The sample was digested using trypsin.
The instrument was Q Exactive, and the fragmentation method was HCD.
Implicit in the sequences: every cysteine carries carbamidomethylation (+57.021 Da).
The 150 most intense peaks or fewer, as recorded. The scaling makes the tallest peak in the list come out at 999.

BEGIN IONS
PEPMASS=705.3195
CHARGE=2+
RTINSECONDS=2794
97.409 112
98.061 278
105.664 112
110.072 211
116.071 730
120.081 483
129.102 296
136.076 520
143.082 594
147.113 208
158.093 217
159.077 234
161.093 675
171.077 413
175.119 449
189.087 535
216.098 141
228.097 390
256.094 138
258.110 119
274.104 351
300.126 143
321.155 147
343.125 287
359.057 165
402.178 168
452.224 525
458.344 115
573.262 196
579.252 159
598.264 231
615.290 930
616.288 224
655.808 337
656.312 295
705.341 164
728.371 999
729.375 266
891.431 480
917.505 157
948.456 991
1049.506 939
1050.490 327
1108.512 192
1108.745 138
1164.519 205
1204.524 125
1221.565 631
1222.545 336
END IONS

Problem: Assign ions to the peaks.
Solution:
175.119 → y1 +R
452.224 → y4 +GGY
615.290 → y5 +Y
728.371 → y6 +L
891.431 → y7 +Y
948.456 → y8 +G
1049.506 → y9 +T
1164.519 → y10 +D
1221.565 → y11 +G
189.087 → b2 +ST
158.093 → y1-NH3
321.155 → y2-NH3
598.264 → y5-NH3
1204.524 → y11-NH3
171.077 → b2-H2O
228.097 → b3-H2O
343.125 → b4-H2O
161.093 → a2
159.077 → int. TG
256.094 → int. TGD-H2O
274.104 → int. TGD
136.076 → imm(Y)
616.288 → y5 iso1
729.375 → y6 iso1

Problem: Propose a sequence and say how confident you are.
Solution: STGDTGYLYGGYR
How sure: 0.99

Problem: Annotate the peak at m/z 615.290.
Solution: The ion at m/z 615.290 is y5, corresponding to the last 5 residues (YGGYR), charge 1+.